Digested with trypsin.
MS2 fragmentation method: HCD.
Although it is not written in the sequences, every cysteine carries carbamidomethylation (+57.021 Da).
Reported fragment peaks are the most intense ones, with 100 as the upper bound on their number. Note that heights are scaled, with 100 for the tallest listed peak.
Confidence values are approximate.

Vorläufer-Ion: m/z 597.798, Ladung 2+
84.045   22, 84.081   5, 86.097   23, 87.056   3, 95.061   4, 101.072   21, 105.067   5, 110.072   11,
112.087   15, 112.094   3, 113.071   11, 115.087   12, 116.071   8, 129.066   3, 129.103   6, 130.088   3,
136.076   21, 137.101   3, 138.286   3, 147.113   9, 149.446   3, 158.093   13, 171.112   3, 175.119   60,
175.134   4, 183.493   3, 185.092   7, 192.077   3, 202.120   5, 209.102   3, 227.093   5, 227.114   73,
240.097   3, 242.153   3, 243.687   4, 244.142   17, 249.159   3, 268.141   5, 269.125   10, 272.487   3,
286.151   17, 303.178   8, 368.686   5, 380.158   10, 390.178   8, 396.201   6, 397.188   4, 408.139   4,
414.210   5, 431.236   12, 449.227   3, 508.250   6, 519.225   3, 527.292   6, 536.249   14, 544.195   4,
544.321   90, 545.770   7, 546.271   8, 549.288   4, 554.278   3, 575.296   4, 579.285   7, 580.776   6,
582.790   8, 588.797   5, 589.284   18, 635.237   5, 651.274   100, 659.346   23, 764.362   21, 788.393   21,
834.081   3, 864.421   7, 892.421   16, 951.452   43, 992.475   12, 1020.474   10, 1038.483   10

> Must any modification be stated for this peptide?
No reportable modification.

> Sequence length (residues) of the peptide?
Its length is 9 residues.

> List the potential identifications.
- SRYEDIQQR [99%]

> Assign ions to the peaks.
[(84.045, "imm(E-H2O)"), (86.097, "imm(L/I)"), (101.072, "imm(Q)"), (112.087, "imm(R-NH3)"), (136.076, "imm(Y)"), (158.093, "y(1)-NH3"), (175.119, "y(1)"), (227.114, "b(2)-NH3"), (244.142, "b(2)"), (286.151, "y(2)-NH3"), (303.178, "y(2)"), (390.178, "b(3)-NH3"), (408.139, "YED internal"), (414.210, "y(3)-NH3"), (431.236, "y(3)"), (508.250, "a(4)"), (519.225, "b(4)-NH3"), (527.292, "y(4)-NH3"), (536.249, "b(4)"), (544.321, "y(4)"), (545.770, "y(8)-NH3^2"), (546.271, "y(8)-NH3^2 M+1"), (554.278, "y(8)^2"), (588.797, "parent-H2O^2"), (589.284, "parent-NH3^2"), (651.274, "b(5)"), (659.346, "y(5)"), (764.362, "b(6)"), (788.393, "y(6)"), (864.421, "a(7)"), (892.421, "b(7)"), (951.452, "y(7)"), (992.475, "a(8)"), (1020.474, "b(8)")]